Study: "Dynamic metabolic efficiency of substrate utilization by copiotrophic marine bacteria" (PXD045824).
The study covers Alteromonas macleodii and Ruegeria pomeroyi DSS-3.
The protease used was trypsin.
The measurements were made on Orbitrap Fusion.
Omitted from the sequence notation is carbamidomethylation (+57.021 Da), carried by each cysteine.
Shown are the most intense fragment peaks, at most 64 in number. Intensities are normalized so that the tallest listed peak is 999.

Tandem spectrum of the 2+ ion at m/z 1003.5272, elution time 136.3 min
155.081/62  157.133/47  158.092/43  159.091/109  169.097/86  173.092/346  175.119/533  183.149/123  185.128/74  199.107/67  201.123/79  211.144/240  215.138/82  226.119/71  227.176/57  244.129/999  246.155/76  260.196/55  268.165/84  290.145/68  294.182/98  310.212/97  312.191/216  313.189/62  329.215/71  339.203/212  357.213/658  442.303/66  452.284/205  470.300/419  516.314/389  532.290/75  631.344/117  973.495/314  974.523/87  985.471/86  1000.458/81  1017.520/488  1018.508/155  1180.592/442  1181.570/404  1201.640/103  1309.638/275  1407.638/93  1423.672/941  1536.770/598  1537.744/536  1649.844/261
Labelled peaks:
y1 +R: 175.119
y2 +D: 290.145
y4 +LL: 516.314
y5 +D: 631.344
y9: 1017.520
y10 +Y: 1180.592
y11 +E: 1309.638
y12 +N: 1423.672
y13 +I: 1536.770
y14 +L: 1649.844
b2 +TA: 173.092
b3 +A: 244.129
b4 +L: 357.213
b5 +L: 470.300
y1-NH3: 158.092
b2-H2O: 155.081
b3-H2O: 226.119
b4-H2O: 339.203
b5-H2O: 452.284
a5: 442.303
AL-CO internal: 157.133
AL internal: 185.128
SL internal: 201.123
LL internal: 227.176
Sequence: TAALLINEYGSLEDLLDR, 99%
Modifications: none | Elemental formula: C88H144N22O31 | Calculated monoisotopic mass: 2005.0368 Da | Bonds covered: 12 of 17 | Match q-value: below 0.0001 | From protein: DNA polymerase I (polA, Q5LLS7) | Position in protein: 206-223 | Taxon: Ruegeria pomeroyi | Neutral mass: 2005.040 Da | Stretches of unproven order: T1-A2, G10-E13